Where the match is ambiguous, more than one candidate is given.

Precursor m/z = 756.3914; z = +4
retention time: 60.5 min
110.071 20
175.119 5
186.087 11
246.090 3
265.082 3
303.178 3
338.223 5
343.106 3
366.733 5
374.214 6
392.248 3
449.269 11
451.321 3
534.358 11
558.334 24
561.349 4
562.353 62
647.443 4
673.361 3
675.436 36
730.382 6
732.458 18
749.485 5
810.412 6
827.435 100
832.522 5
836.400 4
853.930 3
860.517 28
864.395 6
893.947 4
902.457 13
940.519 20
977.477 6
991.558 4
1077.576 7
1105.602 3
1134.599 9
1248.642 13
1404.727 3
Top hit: [TMTpro]-SGLLGQMNNPSTNGVNGHLPGDALAAGR
Conf.: very high
Not ruled out: n/a
Modifications: a TMTpro tag on the N-terminus
Formula: C120[13C]7H209N39[15N]2O42S
Theoretical neutral mass: 3021.5375 Da
Intensity explained: 91%
Bond coverage: 23 of 27
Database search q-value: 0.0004
Neutral mass: 3021.536 Da
Residues whose order the peaks leave open: T12-N13, G14-V15, A23-L24, A26-G27
Explained peaks:
m/z 110.071: imm H
m/z 175.119: y1
m/z 186.087: internal-GQ
m/z 246.090: internal-MN
m/z 303.178: y3
m/z 374.214: y4
m/z 392.248: b1
m/z 449.269: b2
m/z 534.358: a3
m/z 558.334: y6
m/z 562.353: b3
m/z 647.443: a4
m/z 673.361: y7
m/z 675.436: b4
m/z 730.382: y8
m/z 732.458: b5
m/z 810.412: y17(2+)
m/z 827.435: y9
m/z 832.522: a6
m/z 853.930: y18(2+)
m/z 860.517: b6
m/z 893.947: y19-NH3(2+)
m/z 902.457: y19(2+)
m/z 940.519: y10
m/z 991.558: b7
m/z 1077.576: y11
m/z 1105.602: b8
m/z 1134.599: y12
m/z 1248.642: y13
m/z 1404.727: y15

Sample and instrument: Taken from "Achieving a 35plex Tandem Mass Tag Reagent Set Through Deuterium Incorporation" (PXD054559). The analysed material came from Homo sapiens. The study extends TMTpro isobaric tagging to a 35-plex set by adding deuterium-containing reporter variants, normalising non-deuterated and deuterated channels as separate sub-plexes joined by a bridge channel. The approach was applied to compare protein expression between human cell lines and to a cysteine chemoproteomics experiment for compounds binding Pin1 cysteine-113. Experimental condition: material: cells. Digestion: trypsin. The data were collected using HCD fragmentation.